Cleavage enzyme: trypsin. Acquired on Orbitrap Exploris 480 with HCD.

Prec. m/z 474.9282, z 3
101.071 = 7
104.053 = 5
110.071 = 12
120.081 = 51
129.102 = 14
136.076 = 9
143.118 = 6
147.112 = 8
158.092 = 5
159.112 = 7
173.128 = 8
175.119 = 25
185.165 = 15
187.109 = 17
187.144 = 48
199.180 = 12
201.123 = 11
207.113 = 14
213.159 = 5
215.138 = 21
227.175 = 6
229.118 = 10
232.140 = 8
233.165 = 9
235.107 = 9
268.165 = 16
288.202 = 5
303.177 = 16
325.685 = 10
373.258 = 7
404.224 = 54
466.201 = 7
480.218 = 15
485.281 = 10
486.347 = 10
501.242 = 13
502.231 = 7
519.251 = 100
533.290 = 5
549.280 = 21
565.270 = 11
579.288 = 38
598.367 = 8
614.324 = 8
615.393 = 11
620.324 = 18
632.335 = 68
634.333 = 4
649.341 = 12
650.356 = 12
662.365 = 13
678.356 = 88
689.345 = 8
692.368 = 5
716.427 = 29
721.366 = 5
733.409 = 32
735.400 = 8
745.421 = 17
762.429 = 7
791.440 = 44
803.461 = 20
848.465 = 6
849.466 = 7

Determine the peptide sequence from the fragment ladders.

A precursor at m/z 474.9282 with charge 3+ means a neutral mass of 1421.763 Da.

y series, reading in from the C-terminus, initial value water plus a proton (19.018):
y1 175.119: +156.101 = R
y2 232.140: +57.021 = G
y3 303.177: +71.037 = A
y4 404.224: +101.047 = T
y5 519.251: +115.027 = D
y6 632.335: +113.084 = L/I
y7 745.421: +113.086 = L/I
Subtracting the last y ion from MH+: 677.35 = an unresolved gap

b ladder, read from the N-terminal end, beginning with a proton (1.007):
b ion 480.218: +479.211 = an unresolved gap
b ion 579.288: +99.070 = V
b ion 678.356: +99.068 = V
b ion 791.440: +113.084 = L/I

That gives <479.211>VVLLDTAGR; these steps do not settle the rest. Mass does not tell L from I, so L stands for either.

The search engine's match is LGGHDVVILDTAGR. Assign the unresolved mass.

LGGHD accounts for the 479.211 gap (calc. 479.213).
Its calculated mass is 1421.763 Da, and the precursor gives 1421.763.

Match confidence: confident, 99%
Fragment matches:
  110.071 imm H
  143.118 a(2)
  158.092 y(1)-NH3
  175.119 y(1)
  185.165 VI-CO internal
  199.180 IL-CO internal
  201.123 LD-CO internal
  213.159 VI internal
  227.175 IL internal
  229.118 LD internal
  232.140 y(2)
  303.177 y(3)
  404.224 y(4)
  480.218 b(5)
  501.242 y(5)-H2O
  519.251 y(5)
  579.288 b(6)
  614.324 y(6)-H2O
  632.335 y(6)
  650.356 a(7)
  678.356 b(7)
  745.421 y(7)
  791.440 b(8)